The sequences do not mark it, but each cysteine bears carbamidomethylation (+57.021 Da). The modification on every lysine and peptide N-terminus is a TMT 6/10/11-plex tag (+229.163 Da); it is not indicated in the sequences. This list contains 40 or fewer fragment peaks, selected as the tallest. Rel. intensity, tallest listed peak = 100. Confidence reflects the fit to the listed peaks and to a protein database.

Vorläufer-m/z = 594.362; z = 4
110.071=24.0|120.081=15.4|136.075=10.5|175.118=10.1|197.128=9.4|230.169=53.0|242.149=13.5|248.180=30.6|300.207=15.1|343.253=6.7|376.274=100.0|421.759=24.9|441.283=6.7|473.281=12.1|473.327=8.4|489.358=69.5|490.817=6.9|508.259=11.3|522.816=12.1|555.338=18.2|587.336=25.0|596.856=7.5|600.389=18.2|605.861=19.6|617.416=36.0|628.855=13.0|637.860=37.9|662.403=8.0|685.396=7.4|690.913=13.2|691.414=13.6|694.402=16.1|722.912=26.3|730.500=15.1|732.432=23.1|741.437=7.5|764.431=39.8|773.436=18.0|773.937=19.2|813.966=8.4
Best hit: KNPM(ox)VETLGTVLQLK - 0.99
Mods: oxidation on M4
Monoisotopic mass: 2373.4274 Da
Intensity explained: 65%
Backbone bonds with an ion: 11 of 14
Protein: Tyrosine-protein phosphatase non-receptor type 11 (Ptpn11, P35235)
Order taken from the database: K1-M4
Peaks accounted for: y1 376.27, y2 489.36, tag ion 230.17, b10-H2O++ 764.43, b7++ 637.86, y3 617.42, b9++ 722.91, b6++ 587.34, b10++ isotope 773.94, y3-NH3 600.39, b10++ 773.44, b8++ 694.40, y4 730.50, internal LQ 242.15, b7-H2O++ 628.86, b4++ 473.28, b5++ 522.82, b11-H2O++ 813.97, b8-H2O++ 685.40

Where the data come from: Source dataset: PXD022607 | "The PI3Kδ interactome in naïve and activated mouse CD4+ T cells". Taxonomy: Mus musculus. The sample was digested using trypsin. Setup: Q Exactive Plus, HCD.